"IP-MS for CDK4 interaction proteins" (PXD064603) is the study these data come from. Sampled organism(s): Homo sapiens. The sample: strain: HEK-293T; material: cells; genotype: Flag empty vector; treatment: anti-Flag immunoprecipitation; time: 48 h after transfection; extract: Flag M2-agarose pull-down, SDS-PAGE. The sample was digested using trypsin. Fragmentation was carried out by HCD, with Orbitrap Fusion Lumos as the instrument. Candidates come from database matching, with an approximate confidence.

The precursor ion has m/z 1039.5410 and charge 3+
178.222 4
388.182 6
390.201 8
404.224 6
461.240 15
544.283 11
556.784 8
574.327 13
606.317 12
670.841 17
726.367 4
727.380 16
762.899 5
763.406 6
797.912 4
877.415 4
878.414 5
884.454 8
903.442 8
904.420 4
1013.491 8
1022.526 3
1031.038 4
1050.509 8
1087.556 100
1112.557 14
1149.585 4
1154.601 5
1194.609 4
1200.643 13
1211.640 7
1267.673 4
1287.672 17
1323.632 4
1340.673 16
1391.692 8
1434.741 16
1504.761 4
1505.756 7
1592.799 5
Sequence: VSNSPSQAIEVVELASAFSLPIC[+71.0371]EGLTQR
Match confidence: likely
Marked peaks:
m/z 404.224: y3
m/z 574.327: y5
m/z 877.415: y7
m/z 1087.556: y9
m/z 544.283: y9^2+
m/z 1200.643: y10
m/z 1287.672: y11
m/z 1434.741: y12
m/z 1505.756: y13
m/z 1592.799: y14
m/z 388.182: b4
m/z 884.454: b9
m/z 1013.491: b10
m/z 1112.557: b11
m/z 1211.640: b12
m/z 1340.673: b13
m/z 1194.609: b12-NH3
m/z 1323.632: b13-NH3